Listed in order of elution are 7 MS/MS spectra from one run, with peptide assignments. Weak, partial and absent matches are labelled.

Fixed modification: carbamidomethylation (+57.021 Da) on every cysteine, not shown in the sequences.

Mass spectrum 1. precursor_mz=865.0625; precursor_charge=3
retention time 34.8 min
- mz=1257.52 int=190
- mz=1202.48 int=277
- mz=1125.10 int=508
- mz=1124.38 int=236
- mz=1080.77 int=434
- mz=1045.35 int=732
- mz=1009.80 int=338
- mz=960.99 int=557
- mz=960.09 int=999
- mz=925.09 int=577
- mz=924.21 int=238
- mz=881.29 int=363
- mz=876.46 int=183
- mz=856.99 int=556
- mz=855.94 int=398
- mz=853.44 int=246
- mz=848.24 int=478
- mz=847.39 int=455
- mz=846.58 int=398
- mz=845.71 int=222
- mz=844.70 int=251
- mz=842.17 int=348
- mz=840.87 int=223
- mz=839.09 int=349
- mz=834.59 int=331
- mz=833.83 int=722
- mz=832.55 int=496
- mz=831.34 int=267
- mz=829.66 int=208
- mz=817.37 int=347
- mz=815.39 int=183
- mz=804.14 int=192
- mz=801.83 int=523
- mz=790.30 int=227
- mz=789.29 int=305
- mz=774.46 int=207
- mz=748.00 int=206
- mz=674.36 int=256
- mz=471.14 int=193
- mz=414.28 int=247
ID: CGQSAAVASPGGSIDSRDAEMPATEK with an M+1 precursor
Reliability: 90%
Modified residues: only the fixed ones | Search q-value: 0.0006 | Protein: Filamin-A (Flna, Q8BTM8)
Fragment matches:
mz,ion
960.09,y19 2+
1045.35,y21 2+
801.83,b17 2+
832.55,y16 2+
1080.77,y22 2+
881.29,y17 2+
1009.80,y20 2+
674.36,b7
924.21,y18 2+
1124.38,y23 2+
804.14,y15 2+
815.39,b9-NH3
876.46,y8

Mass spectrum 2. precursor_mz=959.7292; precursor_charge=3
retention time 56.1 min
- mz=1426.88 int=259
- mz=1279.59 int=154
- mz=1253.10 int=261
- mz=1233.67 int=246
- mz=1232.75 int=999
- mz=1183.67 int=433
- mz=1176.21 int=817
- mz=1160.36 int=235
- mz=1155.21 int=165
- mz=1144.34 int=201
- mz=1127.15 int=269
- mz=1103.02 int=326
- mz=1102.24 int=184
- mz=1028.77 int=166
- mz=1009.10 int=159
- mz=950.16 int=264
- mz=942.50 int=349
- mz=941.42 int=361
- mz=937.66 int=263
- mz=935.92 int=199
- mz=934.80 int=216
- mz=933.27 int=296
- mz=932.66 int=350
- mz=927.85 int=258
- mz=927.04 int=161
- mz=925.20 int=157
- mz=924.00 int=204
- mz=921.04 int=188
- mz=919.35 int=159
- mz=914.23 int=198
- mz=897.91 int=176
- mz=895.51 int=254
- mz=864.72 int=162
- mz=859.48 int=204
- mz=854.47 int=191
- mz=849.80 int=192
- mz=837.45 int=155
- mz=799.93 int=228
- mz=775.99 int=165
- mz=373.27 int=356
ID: ADVQLFM[Oxidation]ADDAYSHHS[Phospho]GVDYADPEK
Reliability: 60%
Other possibilities: ADVQLFM[Oxidation]ADDAYS[Phospho]HHSGVDYADPEK - 15%
Same sequence; the site is what is uncertain.
Fragment matches (top candidate):
mz,ion
1232.75,y21 2+
1176.21,y20 2+
1183.67,y21-H3PO4 2+
373.27,y3
1127.15,y20-H3PO4 2+
1253.10,b22 2+
1160.36,y10
859.48,b15 2+
1102.24,y19 2+
897.91,y23 3+
1028.77,y18 2+
919.35,y8-NH3
837.45,y7
1279.59,y11-H2O

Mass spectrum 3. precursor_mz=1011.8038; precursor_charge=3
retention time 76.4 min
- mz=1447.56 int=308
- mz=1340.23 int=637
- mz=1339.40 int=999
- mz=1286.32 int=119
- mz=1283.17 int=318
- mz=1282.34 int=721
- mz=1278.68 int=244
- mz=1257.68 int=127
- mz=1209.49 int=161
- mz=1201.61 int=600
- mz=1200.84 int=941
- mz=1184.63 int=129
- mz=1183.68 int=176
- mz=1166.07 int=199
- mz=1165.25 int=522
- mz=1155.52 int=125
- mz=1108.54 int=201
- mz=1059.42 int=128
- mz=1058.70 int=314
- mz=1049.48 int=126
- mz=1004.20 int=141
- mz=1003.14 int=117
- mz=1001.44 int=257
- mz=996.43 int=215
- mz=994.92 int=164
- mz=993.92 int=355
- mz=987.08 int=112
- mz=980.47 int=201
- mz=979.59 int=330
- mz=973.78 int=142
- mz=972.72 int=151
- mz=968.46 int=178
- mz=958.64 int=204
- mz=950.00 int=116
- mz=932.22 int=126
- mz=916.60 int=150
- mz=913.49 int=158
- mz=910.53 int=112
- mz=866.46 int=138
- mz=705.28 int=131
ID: GADINYANVDGLTALHQACIDDN[Deamidated]VDMVK
Reliability: 75%
Fragment matches:
mz,ion
1339.40,y24 2+
1200.84,y22 2+
1282.34,y23 2+
1165.25,y21 2+
1058.70,y19 2+
1001.44,y18 2+
1209.49,y10
972.72,y17 2+
705.28,b7
1049.48,y9 or b20 2+
1155.52,b22-H2O 2+

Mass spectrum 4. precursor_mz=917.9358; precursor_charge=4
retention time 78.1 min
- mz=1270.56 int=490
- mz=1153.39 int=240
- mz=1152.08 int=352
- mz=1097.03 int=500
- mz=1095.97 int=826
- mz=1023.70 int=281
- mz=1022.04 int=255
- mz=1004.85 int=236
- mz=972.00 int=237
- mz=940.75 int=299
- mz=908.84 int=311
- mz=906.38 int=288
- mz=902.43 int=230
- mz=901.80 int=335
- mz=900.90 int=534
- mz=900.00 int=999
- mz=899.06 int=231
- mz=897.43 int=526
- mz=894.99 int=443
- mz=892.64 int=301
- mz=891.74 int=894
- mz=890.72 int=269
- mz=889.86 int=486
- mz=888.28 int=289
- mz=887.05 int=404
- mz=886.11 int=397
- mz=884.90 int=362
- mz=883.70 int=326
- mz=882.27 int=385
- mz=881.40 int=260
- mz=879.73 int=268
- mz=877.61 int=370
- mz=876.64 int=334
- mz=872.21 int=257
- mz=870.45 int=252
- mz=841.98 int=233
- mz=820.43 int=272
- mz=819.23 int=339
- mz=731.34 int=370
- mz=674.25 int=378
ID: RLDSTGELDNTYIFYTSDNGYHTGQFSLPIDK with an M+1 precursor
Reliability: 80%
Fragment matches:
mz,ion
1095.97,y19 2+
889.86,y16 2+
1152.08,y20 2+
819.23,y7
940.75,y17 2+
872.21,b8
1022.04,y18 2+

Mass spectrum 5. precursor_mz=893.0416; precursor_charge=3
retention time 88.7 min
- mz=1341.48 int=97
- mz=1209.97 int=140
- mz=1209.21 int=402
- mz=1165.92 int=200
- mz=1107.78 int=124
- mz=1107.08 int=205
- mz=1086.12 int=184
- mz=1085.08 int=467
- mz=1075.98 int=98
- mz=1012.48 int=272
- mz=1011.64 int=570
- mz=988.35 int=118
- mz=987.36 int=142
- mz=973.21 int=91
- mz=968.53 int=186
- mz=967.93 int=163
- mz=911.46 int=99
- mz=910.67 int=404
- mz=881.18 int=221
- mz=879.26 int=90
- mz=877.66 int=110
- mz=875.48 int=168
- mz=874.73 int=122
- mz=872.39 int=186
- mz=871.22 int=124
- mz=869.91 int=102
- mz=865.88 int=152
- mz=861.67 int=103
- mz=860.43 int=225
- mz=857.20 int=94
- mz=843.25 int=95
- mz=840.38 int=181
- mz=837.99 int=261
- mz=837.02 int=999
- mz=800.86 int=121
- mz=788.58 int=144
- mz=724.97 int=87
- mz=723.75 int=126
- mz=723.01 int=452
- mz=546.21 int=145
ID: EMSCFSDFPMPEDFPNFLHN[Deamidated]SK
Reliability: 30%
Other possibilities: EMSCFSDFPMPEDFPN[Deamidated]FLHNSK - 25%
Same sequence; the site is what is uncertain.
Fragment matches (top candidate):
mz,ion
837.02,y14 2+
1011.64,y17 2+
1085.08,y18 2+
723.01,y12 2+
910.67,y15 2+
1209.21,y20 2+
860.43,y7
1165.92,y19 2+
968.53,y16 2+
857.20,b7

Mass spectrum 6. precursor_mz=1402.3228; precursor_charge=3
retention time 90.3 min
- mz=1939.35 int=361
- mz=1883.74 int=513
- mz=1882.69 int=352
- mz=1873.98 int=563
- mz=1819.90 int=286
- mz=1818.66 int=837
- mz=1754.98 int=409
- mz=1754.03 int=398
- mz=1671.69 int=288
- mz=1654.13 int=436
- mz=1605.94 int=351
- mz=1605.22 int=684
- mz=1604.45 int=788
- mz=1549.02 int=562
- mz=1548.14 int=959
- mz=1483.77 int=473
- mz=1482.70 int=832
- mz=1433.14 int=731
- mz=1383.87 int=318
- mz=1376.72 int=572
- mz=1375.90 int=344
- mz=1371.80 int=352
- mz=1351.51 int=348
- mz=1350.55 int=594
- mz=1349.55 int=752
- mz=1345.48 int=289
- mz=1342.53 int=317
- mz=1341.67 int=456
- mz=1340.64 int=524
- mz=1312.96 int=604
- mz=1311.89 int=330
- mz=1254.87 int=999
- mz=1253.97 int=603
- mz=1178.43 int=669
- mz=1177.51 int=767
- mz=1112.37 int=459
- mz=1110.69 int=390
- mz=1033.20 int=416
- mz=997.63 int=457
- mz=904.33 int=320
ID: TPEIQEEAVLMVLEN[Deamidated]GQVSAEESKIEGDGEQDMEEIAR with an M+1 precursor
Reliability: 80%
Other possibilities: TPEIQEEAVLMVLENGQVSAEESKIEGDGEQ[Deamidated]DMEEIAR with an M+1 precursor - 5%
Protein: Caldesmon 1 (Cald1, E9QA15)
Fragment matches (top candidate):
mz,ion
1548.14,y28 2+
1818.66,y33 2+
1604.45,y29 2+
1177.51,y10
1349.55,y12
1178.43,y10 iso1
1253.97,y23 2+
1350.55,y12 iso1
1340.64,b12
1112.37,y20 2+
1341.67,b12 iso1
1654.13,y30 2+
1754.03,y32 2+
1110.69,b10
1939.35,y35 2+
1882.69,y34 2+
1375.90,y25 2+
1311.89,y24 2+
1671.69,b31 2+

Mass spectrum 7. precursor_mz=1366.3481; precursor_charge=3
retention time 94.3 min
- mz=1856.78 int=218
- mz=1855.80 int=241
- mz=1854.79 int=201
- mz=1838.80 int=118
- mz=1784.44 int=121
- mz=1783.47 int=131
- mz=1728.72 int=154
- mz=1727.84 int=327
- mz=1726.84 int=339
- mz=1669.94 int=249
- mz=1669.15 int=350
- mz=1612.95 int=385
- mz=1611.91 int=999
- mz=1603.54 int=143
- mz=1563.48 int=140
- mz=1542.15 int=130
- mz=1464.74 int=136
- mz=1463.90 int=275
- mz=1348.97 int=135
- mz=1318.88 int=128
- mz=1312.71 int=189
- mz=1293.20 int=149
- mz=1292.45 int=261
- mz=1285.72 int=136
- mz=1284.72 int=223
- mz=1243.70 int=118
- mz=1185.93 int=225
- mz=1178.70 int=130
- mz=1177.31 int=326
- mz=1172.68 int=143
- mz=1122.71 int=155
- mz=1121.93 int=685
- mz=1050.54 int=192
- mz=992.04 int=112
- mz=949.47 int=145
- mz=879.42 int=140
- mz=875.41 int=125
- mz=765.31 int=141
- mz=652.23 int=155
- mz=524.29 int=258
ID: ALEAFDLDPAQWGVNVQPYSGSPAN[Deamidated]LAAYTALLQPHDR
Reliability: 65%
Fragment matches:
mz,ion
1611.91,y30 2+
1121.93,y21 2+
1669.15,y31 2+
1726.84,b16
1727.84,b16 iso1
1177.31,y22-H2O 2+
1463.90,y27 2+
1292.45,y24 2+
524.29,y4
1855.80,b17 iso1
1185.93,y22 2+
1284.72,y11
1854.79,b17
1050.54,y9
652.23,y5
949.47,y8
765.31,y6
1563.48,y29 2+
1285.72,y11 iso1
1783.47,y33 2+
875.41,b8
1838.80,y17
992.04,y19 2+

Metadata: Sample source (organism): Mus musculus. The study tests whether silencing sortilin with an antisense oligonucleotide reduces atherosclerosis and vascular calcification, and whether the effect depends on sex. Male and female Ldlr-deficient mice on a high-fat diet received a control antisense oligonucleotide or the sortilin one for 15 weeks (n=5 per group). Aortic arches were analysed by label-free proteomics. The peptides come from proteins digested with trypsin. Fragment spectra were generated by CID and measured on Orbitrap Fusion Lumos. Low-resolution MS/MS; allow 0.5 m/z on fragment masses.